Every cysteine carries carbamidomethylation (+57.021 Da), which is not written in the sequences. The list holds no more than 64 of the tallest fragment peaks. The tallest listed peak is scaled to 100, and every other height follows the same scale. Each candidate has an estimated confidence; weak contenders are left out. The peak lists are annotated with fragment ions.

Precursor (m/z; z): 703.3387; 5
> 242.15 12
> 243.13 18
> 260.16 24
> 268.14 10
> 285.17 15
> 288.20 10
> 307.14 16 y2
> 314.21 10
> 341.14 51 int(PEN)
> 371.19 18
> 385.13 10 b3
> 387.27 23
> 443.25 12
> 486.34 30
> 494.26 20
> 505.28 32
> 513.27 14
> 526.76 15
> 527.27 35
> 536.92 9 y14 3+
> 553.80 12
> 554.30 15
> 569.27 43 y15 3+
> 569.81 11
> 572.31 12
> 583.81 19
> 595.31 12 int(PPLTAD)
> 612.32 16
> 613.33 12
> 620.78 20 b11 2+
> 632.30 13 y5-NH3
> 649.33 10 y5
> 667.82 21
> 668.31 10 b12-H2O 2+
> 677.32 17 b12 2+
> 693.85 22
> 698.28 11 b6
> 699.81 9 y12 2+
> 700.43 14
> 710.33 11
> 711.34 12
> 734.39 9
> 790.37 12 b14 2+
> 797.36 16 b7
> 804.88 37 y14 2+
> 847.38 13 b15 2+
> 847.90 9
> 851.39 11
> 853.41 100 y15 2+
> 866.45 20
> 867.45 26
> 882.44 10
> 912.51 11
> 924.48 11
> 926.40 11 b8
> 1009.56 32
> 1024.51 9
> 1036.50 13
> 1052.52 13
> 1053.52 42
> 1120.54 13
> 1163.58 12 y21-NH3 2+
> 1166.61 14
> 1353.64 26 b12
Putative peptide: SHCIAEVEKDAIPENLPPLTADFAEDKDVCK picked at isotope +1 (75%) / SHCIAEVEKDAIPEN(+0.98)LPPLTADFAEDKDVCK (15%)
Source protein: Albumin (ALB, P02769)
Species: Bos taurus
Observed mass: 3511.657 Da (M+1 peak)

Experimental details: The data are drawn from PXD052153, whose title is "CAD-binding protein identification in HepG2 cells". Species of origin: Homo sapiens. The study asks how CAD (trifunctional carbamoyl-phosphate synthase, aspartate transcarbamoylase, dihydroorotase) promotes cancer cell proliferation. FLAG-tagged CAD was affinity-purified from stably expressing HepG2 cells, and co-purifying proteins were identified by tandem mass spectrometry. Experimental condition: strain: HepG2; material: cell lysate; genotype: stable expression of FLAG-tagged CAD; treatment: pull-down with bait FLAG-CAD; extract: anti-FLAG M2 affinity purification, on-bead tryptic digest. The protease here was trypsin. Mass spectrometer: Q Exactive. Fragmentation method: HCD.